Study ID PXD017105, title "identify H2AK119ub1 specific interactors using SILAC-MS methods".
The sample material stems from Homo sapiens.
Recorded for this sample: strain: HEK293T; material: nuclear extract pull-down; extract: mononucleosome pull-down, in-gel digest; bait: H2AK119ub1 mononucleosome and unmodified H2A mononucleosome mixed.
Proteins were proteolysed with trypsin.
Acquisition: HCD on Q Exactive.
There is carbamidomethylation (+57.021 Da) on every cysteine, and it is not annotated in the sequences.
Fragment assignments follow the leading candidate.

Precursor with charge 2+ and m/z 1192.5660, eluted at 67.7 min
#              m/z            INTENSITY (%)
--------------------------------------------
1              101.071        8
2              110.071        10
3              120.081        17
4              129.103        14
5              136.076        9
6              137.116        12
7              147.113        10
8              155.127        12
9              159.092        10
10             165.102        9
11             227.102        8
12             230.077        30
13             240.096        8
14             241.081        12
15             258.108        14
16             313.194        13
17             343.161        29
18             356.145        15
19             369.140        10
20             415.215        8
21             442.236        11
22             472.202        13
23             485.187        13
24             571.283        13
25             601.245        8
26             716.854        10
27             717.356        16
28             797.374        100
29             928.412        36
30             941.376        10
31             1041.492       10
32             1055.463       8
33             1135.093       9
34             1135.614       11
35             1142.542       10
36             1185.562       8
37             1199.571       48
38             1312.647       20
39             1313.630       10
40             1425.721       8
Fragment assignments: y7 = 797.374, y11 = 1199.571, y8 = 928.412, b2 = 230.077, b3 = 343.161, y12 = 1312.647, int. PEE = 356.145, int. EQ = 258.108, int. PEEE = 485.187, y3 = 313.194, y5 = 571.283, b4 = 472.202, y1-18 = 137.116, y1 = 155.127, y4 = 442.236, y10 = 1142.542, y9 = 1041.492, b8-18 = 941.376, b5 = 601.245, imm. Q = 101.071, int. EQ-18 = 240.096, b10 = 1185.562, int. PE = 227.102, b9-17 = 1055.463, y13 = 1425.721
Proposed peptide: NDIEEQETLLGTIMPEEESAK[Label:13C(6)15N(2)] 99%
Modified residues: a heavy SILAC label on K21
Precursor mass error: -0.7 ppm
Intensity explained: 74%
Backbone bonds with an ion: 15 of 20
Organism: Homo sapiens